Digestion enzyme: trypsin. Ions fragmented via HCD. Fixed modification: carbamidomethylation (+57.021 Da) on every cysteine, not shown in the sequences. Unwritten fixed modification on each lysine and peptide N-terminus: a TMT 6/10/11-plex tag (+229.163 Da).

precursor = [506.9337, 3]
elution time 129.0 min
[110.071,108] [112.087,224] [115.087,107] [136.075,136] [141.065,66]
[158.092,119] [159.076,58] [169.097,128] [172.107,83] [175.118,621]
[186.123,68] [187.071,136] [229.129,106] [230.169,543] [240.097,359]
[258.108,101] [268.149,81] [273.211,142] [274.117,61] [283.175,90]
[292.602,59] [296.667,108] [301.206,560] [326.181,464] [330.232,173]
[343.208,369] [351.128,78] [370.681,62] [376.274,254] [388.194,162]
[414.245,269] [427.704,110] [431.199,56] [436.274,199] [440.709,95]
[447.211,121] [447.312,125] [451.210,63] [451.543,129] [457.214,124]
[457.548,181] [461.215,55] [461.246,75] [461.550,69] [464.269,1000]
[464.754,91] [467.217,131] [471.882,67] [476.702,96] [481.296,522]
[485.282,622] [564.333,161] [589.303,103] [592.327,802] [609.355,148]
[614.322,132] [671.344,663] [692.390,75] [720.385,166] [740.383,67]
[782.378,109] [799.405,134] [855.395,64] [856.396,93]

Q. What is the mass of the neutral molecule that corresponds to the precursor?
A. Mass (neutral) 1517.779 Da, computed as (m/z − 1.00728) × 3.

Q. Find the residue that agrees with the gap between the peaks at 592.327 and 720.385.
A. The spacing comes out at 128.058. That corresponds to glutamine (Q), residue mass 128.059.

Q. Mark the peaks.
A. 175.118 = y1 | 343.208 = y3 | 172.107 = y3(2+) | 414.245 = y4 | 485.282 = y5 | 614.322 = y6 | 671.344 = y7 | 799.405 = y8 | 301.206 = b1 | 464.269 = b2 | 592.327 = b3 | 720.385 = b4 | 158.092 = y1-17 | 229.129 = y2-17 | 326.181 = y3-17 | 782.378 = y8-17 | 273.211 = a1 | 436.274 = a2 | 564.333 = a3 | 692.390 = a4 | 159.076 = internal-GE-28 | 169.097 = internal-AP | 187.071 = internal-GE | 240.097 = internal-GEA-18 | 258.108 = internal-GEA | 112.087 = immonium R-17 | 136.075 = immonium Y | 230.169 = cleaved tag

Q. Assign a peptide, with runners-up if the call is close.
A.
1. AYQQQGEAAPAR: almost certain

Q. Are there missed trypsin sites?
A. No, none.

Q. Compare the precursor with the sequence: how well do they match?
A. Calculation gives m/z 506.9336, hence an error of +0.2 ppm.

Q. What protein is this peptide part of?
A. Uncharacterized protein (CHLRE_02g084150v5, A0A2K3E0P6), residues 1364 to 1375.

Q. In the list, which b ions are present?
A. b1, b2, b3 and b4.